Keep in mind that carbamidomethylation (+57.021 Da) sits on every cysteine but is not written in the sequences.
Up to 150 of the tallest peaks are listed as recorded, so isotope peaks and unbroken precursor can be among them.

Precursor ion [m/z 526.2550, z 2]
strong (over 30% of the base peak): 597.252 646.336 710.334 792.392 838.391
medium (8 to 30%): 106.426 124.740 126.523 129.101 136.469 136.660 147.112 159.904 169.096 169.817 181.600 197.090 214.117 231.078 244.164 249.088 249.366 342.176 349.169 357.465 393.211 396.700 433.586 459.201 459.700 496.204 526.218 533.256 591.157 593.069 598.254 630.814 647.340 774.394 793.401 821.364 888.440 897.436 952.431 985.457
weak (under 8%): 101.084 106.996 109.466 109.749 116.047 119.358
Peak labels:
597.252,y5
710.334,y6
646.336,y6-CH4SO
838.391,y7
598.254,y5 isotope
821.364,y7-NH3
952.431,y8
533.256,y5-CH4SO
214.117,b2
342.176,b3
231.078,int. TM(ox)-H2O
496.204,y4
647.340,y6-CH4SO isotope
349.169,y3
774.394,y7-CH4SO
129.101,y1-H2O
249.088,int. TM(ox)
197.090,b2-NH3
888.440,y8-CH4SO
147.112,y1
Likeliest peptide: VNQITM(ox)SDK
P(correct): 99%
Next best: none
Elemental formula: C42H74N12O17S; Calculated mass: 1050.5016 Da; Backbone bonds with an ion: 7 of 8; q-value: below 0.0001; Protein: Nebulin (Neb, A0A571BF58); Location: 1769-1777; Species: Mus musculus; Neutral mass: 1050.495 Da; Order not fixed by the main ion series: S7-D8

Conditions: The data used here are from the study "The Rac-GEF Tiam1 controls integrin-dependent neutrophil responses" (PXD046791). Sample origin: Mus musculus. Sample details: material: neutrophils; treatment: fMLP; bait GST-Rac1-G15A; extract: GST-Rac1-G15A pull-down, high-pH reversed-phase fractions. The digestion used trypsin. Measured on Orbitrap Fusion Lumos (HCD).